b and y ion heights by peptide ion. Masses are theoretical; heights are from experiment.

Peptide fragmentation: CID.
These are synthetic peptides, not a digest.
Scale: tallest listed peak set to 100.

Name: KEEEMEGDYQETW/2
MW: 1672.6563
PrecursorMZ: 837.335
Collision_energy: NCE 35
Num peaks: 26
258.145 2 b2
306.145 25 y2
387.187 3 b3
417.171 6 b7++
435.187 5 y3
516.230 9 b4
556.216 1 b9++
563.246 9 y4
620.245 3 b10++
647.271 26 b5
684.767 11 b11++
726.309 62 y5
735.290 100 b12++
776.313 51 b6
841.336 1 y6
898.358 23 y7
948.362 32 b8
1027.400 20 y8
1111.425 32 b9
1158.441 12 y9
1239.483 36 b10
1287.483 5 y10
1368.526 60 b11
1416.526 2 y11
1469.574 28 b12
1545.569 1 y12

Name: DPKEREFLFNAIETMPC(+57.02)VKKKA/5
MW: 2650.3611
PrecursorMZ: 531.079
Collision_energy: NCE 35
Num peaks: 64
171.095 1 b3++
173.626 1 y3++
209.447 1 b5+++
213.087 1 b2
218.150 1 y2
235.616 1 b4++
245.151 1 y6+++
252.461 1 b6+++
277.502 1 y7+++
287.208 1 y5++
301.484 1 b7+++
313.666 1 b5++
321.182 1 y8+++
339.178 1 b8+++
341.182 1 b3
346.245 1 y3
367.223 1 y6++
378.188 1 b6++
388.201 1 b9+++
426.216 7 b10+++
459.253 2 y12+++
474.340 6 y4
481.270 5 y8++
530.603 1 b13+++
531.794 1 y9++
546.290 1 y14+++
564.286 3 b14+++
573.408 3 y5
581.798 4 b9++
596.315 100 y10++
607.966 3 b15+++
626.326 5 b5
638.820 18 b10++
640.317 10 b16+++
652.857 17 y11++
674.338 96 b11++
688.375 4 y12++
693.661 1 b17+++
726.683 1 b18+++
730.880 18 b12++
733.439 1 y6
745.397 1 y13++
755.368 1 b6
769.382 1 b19+++
771.069 1 y19+++
795.402 3 b13++
813.768 1 y20+++
830.492 3 y7
845.925 2 b14++
854.778 1 b21+++
875.473 1 y15++
902.437 1 b7
911.446 1 b15++
959.972 1 b16++
961.532 1 y8
1013.529 1 y17++
1015.521 1 b8
1089.522 1 b18++
1091.579 1 y18++
1162.589 1 b9
1191.622 1 y10
1217.616 1 b20++
1220.148 1 y20++
1460.753 1 b12

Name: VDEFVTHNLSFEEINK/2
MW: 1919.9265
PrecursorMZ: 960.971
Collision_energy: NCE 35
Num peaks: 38
344.145 3 b3
374.240 5 y3
490.258 1 y8++
491.214 15 b4
503.282 13 y4
528.261 2 b9++
547.280 2 y9++
590.282 7 b5
615.809 4 y10++
632.325 12 y5
645.312 3 b11++
666.333 10 y11++
691.330 4 b6
709.833 3 b12++
715.867 6 y12++
774.354 5 b13++
779.393 20 y6
789.402 29 y13++
828.389 22 b7
830.896 8 b14++
853.923 100 y14++
866.425 48 y7
887.918 3 b15++
911.436 10 y15++
942.432 67 b8
979.509 27 y8
1055.516 36 b9
1093.552 55 y9
1142.548 19 b10
1230.611 57 y10
1289.616 14 b11
1331.659 95 y11
1418.659 33 b12
1430.727 17 y12
1547.701 23 b13
1577.796 3 y13
1660.785 42 b14
1774.828 9 b15

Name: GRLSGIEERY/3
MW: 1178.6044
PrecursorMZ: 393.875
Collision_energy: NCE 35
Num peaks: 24
164.111 1 b3++
182.081 5 y1
207.627 1 b4++
214.130 1 b2
234.116 1 y3++
236.137 1 b5++
292.679 100 b6++
298.637 38 y4++
327.214 1 b3
338.182 5 y2
355.179 6 y5++
357.201 42 b7++
414.246 3 b4
421.722 5 b8++
427.206 1 y7++
467.225 56 y3
471.267 18 b5
483.748 1 y8++
499.773 16 b9++
584.352 43 b6
596.267 97 y4
709.352 1 y5
713.394 2 b7
766.373 1 y6

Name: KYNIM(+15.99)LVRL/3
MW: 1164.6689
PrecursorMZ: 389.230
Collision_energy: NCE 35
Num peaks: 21
132.102 7 y1
136.074 1 Imm-Y
194.139 2 y3++
250.681 5 y4++
260.150 1 b4++
288.203 15 y2
292.166 2 b2
324.199 39 y5++
333.668 100 b5++
380.741 37 y6++
387.271 1 y3
406.208 7 b3
437.763 3 y7++
439.744 4 b7++
500.355 75 y4
517.794 37 b8++
519.293 36 b4
519.294 36 y8++
647.391 6 y5
666.328 11 b5
779.412 2 b6

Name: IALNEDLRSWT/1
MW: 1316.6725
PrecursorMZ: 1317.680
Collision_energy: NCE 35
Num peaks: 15
393.177 1 y3
412.255 1 b4
541.298 1 b5
549.278 4 y4
656.325 3 b6
662.362 100 y5
769.409 3 b7
777.389 15 y6
906.432 3 y7
925.510 28 b8
1012.542 12 b9
1020.474 5 y8
1133.559 7 y9
1198.621 29 b10
1204.596 2 y10

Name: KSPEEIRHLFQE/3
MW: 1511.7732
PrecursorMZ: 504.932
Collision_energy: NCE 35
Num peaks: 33
148.060 3 y1
157.097 1 b3++
216.134 1 b2
276.119 9 y2
286.140 1 b5++
313.187 1 b3
337.169 1 y5++
342.682 1 b6++
415.219 1 y6++
420.732 2 b7++
423.187 6 y3
442.230 2 b4
471.761 14 y7++
489.262 7 b8++
536.271 5 y4
536.283 5 y8++
545.804 18 b9++
571.272 3 b5
600.804 1 y9++
619.338 100 b10++
649.330 35 y10++
673.330 2 y5
683.367 51 b11++
684.356 20 b6
692.846 45 y11++
829.432 1 y6
840.457 1 b7
942.516 1 y7
977.516 1 b8
1071.558 1 y8
1090.600 1 b9
1200.601 1 y9
1237.669 1 b10